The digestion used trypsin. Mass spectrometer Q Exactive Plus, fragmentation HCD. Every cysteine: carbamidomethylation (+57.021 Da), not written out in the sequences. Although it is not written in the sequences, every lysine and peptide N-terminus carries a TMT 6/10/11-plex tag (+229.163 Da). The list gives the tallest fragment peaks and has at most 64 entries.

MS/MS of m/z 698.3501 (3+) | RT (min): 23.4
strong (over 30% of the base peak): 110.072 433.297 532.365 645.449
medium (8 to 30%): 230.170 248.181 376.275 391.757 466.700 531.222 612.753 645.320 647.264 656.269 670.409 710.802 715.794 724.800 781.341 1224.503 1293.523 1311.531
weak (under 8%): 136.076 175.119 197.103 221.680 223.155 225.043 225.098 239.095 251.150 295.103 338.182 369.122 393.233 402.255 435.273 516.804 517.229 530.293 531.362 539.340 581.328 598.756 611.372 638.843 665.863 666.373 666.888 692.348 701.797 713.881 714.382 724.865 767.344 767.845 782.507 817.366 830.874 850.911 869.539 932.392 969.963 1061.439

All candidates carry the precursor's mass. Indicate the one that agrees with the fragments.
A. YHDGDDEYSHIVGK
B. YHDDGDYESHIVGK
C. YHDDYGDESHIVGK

Which one? A, YHDGDDEYSHIVGK. For the b and y ions, the match counts are 28 for A, 25 for B and 20 for C.

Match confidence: 99%
Assigned peaks: y1 = 376.275, y2 = 433.297, y3 = 532.365, y4 = 645.449, y5 = 782.507, y5++ = 391.757, y6 = 869.539, y6++ = 435.273, y7++ = 516.804, y8++ = 581.328, y9++ = 638.843, y11++ = 724.865, y13++ = 850.911, b1 = 393.233, b2 = 530.293, b3 = 645.320, b5 = 817.366, b6 = 932.392, b6++ = 466.700, b7 = 1061.439, b7++ = 531.222, b8 = 1224.503, b8++ = 612.753, b9 = 1311.531, b9++ = 656.269, b10++ = 724.800, b11++ = 781.341, b12++ = 830.874, b9-H2O = 1293.523, b9-H2O++ = 647.264, b10-H2O++ = 715.794, prec-H2O+++ = 692.348, internal SH-CO = 197.103, internal HI-CO = 223.155, internal SH = 225.098, internal HI = 251.150, internal SHI = 338.182, immonium H = 110.072, immonium Y = 136.076, cleaved tag = 230.170